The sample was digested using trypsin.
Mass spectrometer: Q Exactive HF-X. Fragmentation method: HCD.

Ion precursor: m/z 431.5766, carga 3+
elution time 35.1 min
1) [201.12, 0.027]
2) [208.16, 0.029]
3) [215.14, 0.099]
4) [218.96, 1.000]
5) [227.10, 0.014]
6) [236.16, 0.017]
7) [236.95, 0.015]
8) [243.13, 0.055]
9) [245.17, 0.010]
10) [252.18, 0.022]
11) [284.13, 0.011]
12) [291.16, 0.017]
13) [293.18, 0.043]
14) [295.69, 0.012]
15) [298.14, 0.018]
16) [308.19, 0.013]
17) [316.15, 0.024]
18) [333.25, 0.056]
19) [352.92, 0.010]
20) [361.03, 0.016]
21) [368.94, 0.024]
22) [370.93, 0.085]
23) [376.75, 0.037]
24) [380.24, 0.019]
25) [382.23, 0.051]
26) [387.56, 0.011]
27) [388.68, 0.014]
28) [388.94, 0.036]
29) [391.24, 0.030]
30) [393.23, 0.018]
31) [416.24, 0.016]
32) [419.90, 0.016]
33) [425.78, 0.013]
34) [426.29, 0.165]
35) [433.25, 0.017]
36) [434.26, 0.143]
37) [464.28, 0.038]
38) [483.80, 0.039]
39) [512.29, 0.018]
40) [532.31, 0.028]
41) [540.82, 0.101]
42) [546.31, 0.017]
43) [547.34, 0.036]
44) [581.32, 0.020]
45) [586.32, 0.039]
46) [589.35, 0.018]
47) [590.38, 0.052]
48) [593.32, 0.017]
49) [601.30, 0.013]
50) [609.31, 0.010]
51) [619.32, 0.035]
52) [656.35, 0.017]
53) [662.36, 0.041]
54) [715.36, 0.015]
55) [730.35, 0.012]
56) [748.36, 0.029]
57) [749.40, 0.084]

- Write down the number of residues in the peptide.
  A total of 11 residues.

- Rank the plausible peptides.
  DPNDVR[Label:13C(6)]PIQAR[Label:13C(6)], probability 99%

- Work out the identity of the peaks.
  y_2 +AR[Label:13C(6)] = 252.18 | y_3 +Q = 380.24 | y_5 +PI = 590.38 | y_5++ = 295.69 | y_6++ +R[Label:13C(6)] = 376.75 | y_7++ +V = 426.29 | y_8++ +D = 483.80 | y_9++ +N = 540.82 | y_10++ +P = 589.35 | y_10+++ = 393.23 | y_9-NH3++ = 532.31